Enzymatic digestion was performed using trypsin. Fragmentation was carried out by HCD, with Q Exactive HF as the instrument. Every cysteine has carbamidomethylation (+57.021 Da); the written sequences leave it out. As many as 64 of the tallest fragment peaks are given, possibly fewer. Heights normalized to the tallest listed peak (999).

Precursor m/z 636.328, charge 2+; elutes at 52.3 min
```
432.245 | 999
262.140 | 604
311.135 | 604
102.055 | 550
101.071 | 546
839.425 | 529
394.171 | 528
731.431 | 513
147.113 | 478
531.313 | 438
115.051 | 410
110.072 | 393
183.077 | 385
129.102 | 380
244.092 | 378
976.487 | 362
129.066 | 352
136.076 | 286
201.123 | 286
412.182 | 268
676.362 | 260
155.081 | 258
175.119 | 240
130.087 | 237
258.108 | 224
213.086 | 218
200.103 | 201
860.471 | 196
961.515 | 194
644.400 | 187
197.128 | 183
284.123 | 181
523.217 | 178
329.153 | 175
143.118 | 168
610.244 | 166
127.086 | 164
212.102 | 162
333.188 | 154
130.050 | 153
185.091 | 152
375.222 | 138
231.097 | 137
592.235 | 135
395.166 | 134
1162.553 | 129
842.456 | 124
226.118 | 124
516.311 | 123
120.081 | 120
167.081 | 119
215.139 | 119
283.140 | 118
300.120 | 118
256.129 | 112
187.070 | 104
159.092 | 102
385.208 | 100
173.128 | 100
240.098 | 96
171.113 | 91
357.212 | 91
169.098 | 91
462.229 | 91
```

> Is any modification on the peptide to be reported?
Yes, namely cyclisation to pyroglutamate on the N-terminus.

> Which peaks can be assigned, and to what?
101.071 → imm Q
102.055 → imm E
129.102 → y1-H2O+
130.087 → y1-NH3+
143.118 → internal-GL-CO
147.113 → y1+
155.081 → a2+
171.113 → internal-GL
173.128 → internal-SL-CO
183.077 → b2+
200.103 → internal-AQ
201.123 → internal-SL
213.086 → internal-TE-H2O
231.097 → internal-TE
262.140 → y2+
283.140 → a3+
311.135 → b3+
357.212 → y3-H2O+
375.222 → y3+
385.208 → internal-VGLD
394.171 → b4-H2O+
412.182 → b4+
432.245 → y4+
523.217 → b5-H2O+
531.313 → y5+
610.244 → b6-H2O+
644.400 → y6+
731.431 → y7+
842.456 → y8-H2O+
860.471 → y8+
961.515 → y9+

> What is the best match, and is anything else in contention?
(-17.03)-QAQTESLVGLDK - 0.99
Probable second peptide in the scan: GGEIGAEQWHYTIESAR, 3+, precursor 635.30. Ions: b2+ 115.051, y1+ 175.119, b3+ 244.092, y3+ 333.188, y4+ 462.229, y6+ 676.362, y7+ 839.425, y8+ 976.487